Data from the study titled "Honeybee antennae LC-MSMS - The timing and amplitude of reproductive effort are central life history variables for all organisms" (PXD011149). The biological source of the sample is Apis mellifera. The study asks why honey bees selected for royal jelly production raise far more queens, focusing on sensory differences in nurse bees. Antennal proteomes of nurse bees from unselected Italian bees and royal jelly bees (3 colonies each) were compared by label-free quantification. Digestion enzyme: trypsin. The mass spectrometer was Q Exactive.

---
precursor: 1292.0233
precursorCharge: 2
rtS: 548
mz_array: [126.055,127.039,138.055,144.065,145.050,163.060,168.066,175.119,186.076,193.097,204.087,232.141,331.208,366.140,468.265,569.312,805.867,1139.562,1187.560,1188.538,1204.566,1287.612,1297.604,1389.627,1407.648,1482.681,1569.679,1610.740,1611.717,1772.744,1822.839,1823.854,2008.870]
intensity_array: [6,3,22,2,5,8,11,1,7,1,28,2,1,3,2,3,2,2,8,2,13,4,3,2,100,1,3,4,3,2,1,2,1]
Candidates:
* GYATN(HexNAc2Hex6)ETHVGR [probable]
Molecular formula: C102H163N19O58
Theoretical neutral mass: 2582.0389 Da
Intensity explained: 77%
Cleavages seen: 5 of 10
Precursor neutral mass: 2582.032 Da
Fragment annotation:
mz,ion
138.055,ox HexNAc fragment
144.065,ox HexNAc fragment
168.066,ox HexNAc-2H2O
175.119,y1
186.076,ox HexNAc-H2O
193.097,a2
204.087,ox HexNAc
232.141,y2
331.208,y3
366.140,ox HexHexNAc
468.265,y4
569.312,y5
805.867,Y2(2+)
1204.566,Y0
1407.648,Y1